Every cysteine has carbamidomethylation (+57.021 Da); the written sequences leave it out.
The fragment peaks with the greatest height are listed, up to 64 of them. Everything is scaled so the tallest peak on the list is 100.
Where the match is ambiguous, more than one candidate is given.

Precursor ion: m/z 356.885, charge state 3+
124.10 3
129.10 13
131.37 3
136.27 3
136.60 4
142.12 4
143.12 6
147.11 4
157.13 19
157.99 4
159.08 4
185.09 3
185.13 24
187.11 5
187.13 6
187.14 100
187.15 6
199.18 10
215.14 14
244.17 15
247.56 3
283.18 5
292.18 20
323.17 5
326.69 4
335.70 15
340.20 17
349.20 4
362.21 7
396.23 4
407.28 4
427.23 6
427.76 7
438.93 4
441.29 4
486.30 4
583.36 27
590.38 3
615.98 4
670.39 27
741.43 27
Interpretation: TLIASPNKPK - firm, 99%
Mods: none
Molecular formula: C48H85N13O14
Calculated monoisotopic mass: 1067.6339 Da
Share of listed intensity explained: 73%
Protein: Isoleucine--tRNA ligase, cytoplasmic (LOC113503469, A0A7E5WKN8)
Position in protein: 1142-1151
Explained peaks:
124.10 3 none
129.10 13 y1-18
131.37 3 none
136.27 3 none
136.60 4 none
142.12 4 none
143.12 6 none
147.11 4 y1
157.13 19 internal-IA-28
157.99 4 none
159.08 4 internal-AS
185.09 3 internal-SP
185.13 24 internal-IA
187.11 5 none
187.13 6 none
187.14 100 a2
187.15 6 none
199.18 10 none
215.14 14 b2
244.17 15 y2
247.56 3 none
283.18 5 none
292.18 20 y5^2
323.17 5 none
326.69 4 y6-18^2
335.70 15 y6^2
340.20 17 internal-PNK
349.20 4 none
362.21 7 y7-18^2
396.23 4 none
407.28 4 none
427.23 6 internal-SPNK
427.76 7 y8^2
438.93 4 none
441.29 4 none
486.30 4 y4
583.36 27 none
590.38 3 none
615.98 4 none
670.39 27 y6
741.43 27 y7

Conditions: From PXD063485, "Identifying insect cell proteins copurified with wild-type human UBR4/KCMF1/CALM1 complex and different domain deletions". This one is from Trichoplusia ni. Experimental condition: strain: High Five cells; material: purified recombinant human UBR4/KCMF1/CALM1 complex with copurified insect proteins; extract: HisTrap affinity and size-exclusion purification. Protein cleavage by trypsin. Peptides were fragmented with HCD and the spectra were recorded on Orbitrap Exploris 480.